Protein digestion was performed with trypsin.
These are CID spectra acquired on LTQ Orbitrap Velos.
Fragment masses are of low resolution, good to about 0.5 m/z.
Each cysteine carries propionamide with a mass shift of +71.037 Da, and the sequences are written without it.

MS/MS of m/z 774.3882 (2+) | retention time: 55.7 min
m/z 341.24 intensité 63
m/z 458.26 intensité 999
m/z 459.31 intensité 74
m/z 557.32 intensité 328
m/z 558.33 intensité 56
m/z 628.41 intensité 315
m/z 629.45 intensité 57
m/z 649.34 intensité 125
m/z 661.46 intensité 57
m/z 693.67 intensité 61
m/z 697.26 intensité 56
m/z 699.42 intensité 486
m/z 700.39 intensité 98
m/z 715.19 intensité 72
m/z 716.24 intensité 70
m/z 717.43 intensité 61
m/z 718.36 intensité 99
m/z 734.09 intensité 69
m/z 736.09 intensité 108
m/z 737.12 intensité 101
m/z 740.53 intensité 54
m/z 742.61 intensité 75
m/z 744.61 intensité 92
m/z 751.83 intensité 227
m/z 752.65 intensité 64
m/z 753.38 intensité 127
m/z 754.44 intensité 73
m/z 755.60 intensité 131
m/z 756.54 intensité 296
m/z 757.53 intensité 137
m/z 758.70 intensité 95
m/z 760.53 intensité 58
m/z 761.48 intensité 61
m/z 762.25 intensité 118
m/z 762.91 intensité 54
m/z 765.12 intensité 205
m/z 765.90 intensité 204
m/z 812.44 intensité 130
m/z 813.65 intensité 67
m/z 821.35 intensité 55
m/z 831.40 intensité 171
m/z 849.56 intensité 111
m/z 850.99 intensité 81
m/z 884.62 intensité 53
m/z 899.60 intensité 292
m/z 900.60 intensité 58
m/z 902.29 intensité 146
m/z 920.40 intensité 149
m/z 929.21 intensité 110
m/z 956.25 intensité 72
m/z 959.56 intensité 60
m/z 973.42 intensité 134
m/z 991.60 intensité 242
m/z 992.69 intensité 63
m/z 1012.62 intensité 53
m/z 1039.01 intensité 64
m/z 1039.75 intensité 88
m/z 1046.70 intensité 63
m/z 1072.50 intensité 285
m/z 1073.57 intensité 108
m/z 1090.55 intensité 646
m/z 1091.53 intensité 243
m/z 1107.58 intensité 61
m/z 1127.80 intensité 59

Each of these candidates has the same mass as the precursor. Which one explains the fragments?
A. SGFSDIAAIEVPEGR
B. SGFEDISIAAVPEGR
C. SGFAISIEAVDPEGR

(B)
Matches among the b and y ions: 5 for A, 14 for B and 4 for C.

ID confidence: 0.99
Marked peaks:
ion	m/z
y4	458.26
y4 M+1	459.31
y5	557.32
y5 M+1	558.33
y6	628.41
y6 M+1	629.45
b6	649.34
y7	699.42
y7 M+1	700.39
b7-H2O	718.36
y8	812.44
b8-H2O	831.40
b8	849.56
y9	899.60
y9 M+1	900.60
b9	920.40
b10-H2O	973.42
b10	991.60
b10 M+1	992.69
y10	1012.62
b11-H2O	1072.50
b11-H2O M+1	1073.57
b11	1090.55
b11 M+1	1091.53